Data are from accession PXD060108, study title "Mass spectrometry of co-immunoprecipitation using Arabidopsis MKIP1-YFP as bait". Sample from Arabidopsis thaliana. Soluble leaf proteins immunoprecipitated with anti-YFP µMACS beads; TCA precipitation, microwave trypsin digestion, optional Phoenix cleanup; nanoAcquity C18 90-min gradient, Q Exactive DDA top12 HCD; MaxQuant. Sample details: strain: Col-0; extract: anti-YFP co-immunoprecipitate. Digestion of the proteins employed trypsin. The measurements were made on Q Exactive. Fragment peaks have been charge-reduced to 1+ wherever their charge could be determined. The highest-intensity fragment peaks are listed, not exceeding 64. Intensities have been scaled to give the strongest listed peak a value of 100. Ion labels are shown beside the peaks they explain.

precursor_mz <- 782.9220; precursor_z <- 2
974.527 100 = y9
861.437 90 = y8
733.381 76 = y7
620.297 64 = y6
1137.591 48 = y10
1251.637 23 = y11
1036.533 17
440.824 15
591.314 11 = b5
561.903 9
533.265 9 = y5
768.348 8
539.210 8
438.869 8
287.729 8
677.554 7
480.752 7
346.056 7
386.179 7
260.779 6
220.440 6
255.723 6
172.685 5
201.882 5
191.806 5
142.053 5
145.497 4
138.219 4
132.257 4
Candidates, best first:
  LSLNYLQLSASEAR	99%
Modifications: none
Chemical formula: C68H113N19O23
Theoretical neutral mass: 1563.8257 Da
Precursor mass error: +2.4 ppm
Neutral mass: 1563.829 Da
Residues whose order the peaks leave open: L1-L3, A10-R14